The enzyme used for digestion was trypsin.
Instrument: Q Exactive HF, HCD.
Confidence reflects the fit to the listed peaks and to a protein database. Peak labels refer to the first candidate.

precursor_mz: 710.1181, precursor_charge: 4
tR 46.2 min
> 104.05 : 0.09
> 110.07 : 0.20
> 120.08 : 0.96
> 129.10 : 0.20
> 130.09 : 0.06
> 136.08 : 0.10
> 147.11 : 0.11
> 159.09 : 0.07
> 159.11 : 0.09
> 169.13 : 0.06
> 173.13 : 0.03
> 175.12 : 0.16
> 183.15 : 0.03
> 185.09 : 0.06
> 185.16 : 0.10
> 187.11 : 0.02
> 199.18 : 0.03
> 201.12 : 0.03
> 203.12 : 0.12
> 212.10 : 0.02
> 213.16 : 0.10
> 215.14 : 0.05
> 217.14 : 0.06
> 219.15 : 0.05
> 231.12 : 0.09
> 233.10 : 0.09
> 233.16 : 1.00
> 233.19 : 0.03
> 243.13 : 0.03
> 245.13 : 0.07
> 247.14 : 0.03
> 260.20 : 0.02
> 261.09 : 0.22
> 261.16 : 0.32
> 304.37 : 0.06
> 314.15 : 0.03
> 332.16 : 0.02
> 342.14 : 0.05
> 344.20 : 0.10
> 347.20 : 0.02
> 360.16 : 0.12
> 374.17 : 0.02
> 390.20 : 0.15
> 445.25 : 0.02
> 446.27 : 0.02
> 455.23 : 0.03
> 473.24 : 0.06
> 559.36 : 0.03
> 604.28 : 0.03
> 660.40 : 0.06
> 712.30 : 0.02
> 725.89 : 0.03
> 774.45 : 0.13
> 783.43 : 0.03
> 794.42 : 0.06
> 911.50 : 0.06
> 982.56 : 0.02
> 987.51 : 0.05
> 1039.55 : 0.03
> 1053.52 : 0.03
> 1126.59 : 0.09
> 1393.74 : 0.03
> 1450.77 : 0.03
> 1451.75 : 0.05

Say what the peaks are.
104.05: imm(M), 110.07: imm(H), 120.08: imm(F), 159.11: int. VS-CO, 173.13: int. VT-CO, 175.12: y1, 185.16: int. VL-CO, 187.11: int. VS, 201.12: int. VT, 203.12: int. MV-CO, 213.16: int. VL, 215.14: int. TI, 217.14: int. LM-CO, 231.12: int. MV, 233.10: int. EM-CO, 233.16: a2, 243.13: int. IE, 245.13: int. LM, 261.09: int. EM, 261.16: b2, 314.15: int. MVT-H2O, 332.16: int. MVT, 342.14: int. EMV-H2O, 344.20: int. MVL, 347.20: y3, 360.16: int. EMV, 374.17: int. IEM, 390.20: b3, 445.25: int. LMVT, 446.27: y4, 473.24: int. IEMV, 559.36: y5, 660.40: y6, 725.89: y15^2, 774.45: y7, 794.42: y16^2, 911.50: y8, 982.56: y9, 987.51: y20^2, 1039.55: y10, 1126.59: y11, 1393.74: y14, 1450.77: y15

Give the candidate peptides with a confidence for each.
FIEMVLMVTADHGPAVSGAHNTIVTAR (confidence 90%)

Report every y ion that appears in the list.
y1, y3, y4, y5, y6, y7, y8, y9, y10, y11, y14, y15, y16 and y20.

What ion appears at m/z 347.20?
The ion y3 gives the peak at m/z 347.20; it corresponds to the last 3 residues (TAR), charge 1+.

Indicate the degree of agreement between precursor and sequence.
By calculation the m/z is 710.1164, which means an error of +2.4 ppm.

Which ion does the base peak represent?
Ion: a2. m/z: 233.16. Corresponds to the first 2 residues (FI), charge 1+, minus CO.